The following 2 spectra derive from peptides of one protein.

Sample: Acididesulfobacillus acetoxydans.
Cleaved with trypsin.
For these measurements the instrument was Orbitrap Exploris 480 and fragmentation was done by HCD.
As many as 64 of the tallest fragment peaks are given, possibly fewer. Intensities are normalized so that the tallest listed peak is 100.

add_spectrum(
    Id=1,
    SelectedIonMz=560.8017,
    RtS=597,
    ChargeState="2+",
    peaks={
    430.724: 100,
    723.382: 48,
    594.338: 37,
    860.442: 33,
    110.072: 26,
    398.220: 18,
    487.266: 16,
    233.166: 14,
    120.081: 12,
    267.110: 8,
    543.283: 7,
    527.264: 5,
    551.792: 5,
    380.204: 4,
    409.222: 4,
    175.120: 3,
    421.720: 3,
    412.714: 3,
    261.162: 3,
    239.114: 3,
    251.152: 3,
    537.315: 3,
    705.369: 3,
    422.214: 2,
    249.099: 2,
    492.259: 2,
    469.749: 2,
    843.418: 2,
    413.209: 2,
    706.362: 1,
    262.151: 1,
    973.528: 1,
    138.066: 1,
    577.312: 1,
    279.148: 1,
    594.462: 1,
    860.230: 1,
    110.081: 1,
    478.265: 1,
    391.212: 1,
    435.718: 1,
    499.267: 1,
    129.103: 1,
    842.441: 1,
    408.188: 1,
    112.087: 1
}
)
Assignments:
175.120 y1
262.151 y2
409.222 y3
537.315 y4
594.338 y5
723.382 y6
860.442 y7
430.724 y7 2+
973.528 y8
487.266 y8 2+
261.162 b2
398.220 b3
527.264 b4
391.212 y3-H2O
577.312 y5-NH3
705.369 y6-H2O
706.362 y6-NH3
843.418 y7-NH3
422.214 y7-NH3 2+
478.265 y8-H2O 2+
421.720 b7-NH3 2+
233.166 a2
499.267 a4
551.792 parent-H2O 2+
239.114 int(HE-CO)
249.099 int(HE-H2O)
251.152 int(LH)
267.110 int(HE)
110.072 imm. H
112.087 imm. R-NH3
120.081 imm. F
Best match: FLHEGKFSR (0.99)

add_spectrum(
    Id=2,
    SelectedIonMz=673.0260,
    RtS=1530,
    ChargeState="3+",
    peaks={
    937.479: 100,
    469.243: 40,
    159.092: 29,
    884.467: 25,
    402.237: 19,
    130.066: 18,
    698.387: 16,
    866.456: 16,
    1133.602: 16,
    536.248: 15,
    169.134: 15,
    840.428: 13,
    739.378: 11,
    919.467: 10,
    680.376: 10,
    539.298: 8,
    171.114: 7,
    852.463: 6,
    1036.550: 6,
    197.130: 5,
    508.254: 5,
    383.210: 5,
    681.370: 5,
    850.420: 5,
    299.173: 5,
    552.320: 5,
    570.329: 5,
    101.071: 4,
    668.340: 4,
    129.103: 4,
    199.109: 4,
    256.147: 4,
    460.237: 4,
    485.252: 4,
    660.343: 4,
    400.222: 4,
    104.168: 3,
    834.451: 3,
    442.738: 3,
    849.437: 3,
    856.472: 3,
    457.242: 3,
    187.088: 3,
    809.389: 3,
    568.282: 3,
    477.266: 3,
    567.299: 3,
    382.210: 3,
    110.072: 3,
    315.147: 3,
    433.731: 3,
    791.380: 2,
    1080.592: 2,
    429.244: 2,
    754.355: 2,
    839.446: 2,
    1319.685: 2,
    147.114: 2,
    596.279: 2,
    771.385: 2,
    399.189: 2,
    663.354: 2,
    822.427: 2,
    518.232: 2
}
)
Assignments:
147.114 y1
402.237 y4
539.298 y5
668.340 y6
739.378 y7
840.428 y8
937.479 y9
469.243 y9 2+
1036.550 y10
1133.602 y11
567.299 y11 2+
1319.685 y12
660.343 y12 2+
171.114 b2
400.222 b4
457.242 b5
570.329 b6
698.387 b7
884.467 b8
1080.592 b10
129.103 y1-H2O
919.467 y9-H2O
460.237 y9-H2O 2+
382.210 b4-H2O
552.320 b6-H2O
680.376 b7-H2O
866.456 b8-H2O
856.472 a8
169.134 int(PV-CO)
197.130 int(PV)
199.109 int(PT)
299.173 int(QGL)
315.147 int(QW)
383.210 int(WPV)
399.189 int(PTAE)
485.252 int(GLQW)
536.248 int(PTAEH)
101.071 imm. Q
110.072 imm. H
159.092 imm. W
Best match: LGTQGLQWPVPTAEHPGTK (0.98)

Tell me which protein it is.
Formate dehydrogenase (DEACI_0613, A0A8S0WMR2).

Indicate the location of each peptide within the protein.
LGTQGLQWPVPTAEHPGTK (375-393), FLHEGKFSR (394-402).

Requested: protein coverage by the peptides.
Coverage = 28/535 residues = 5%.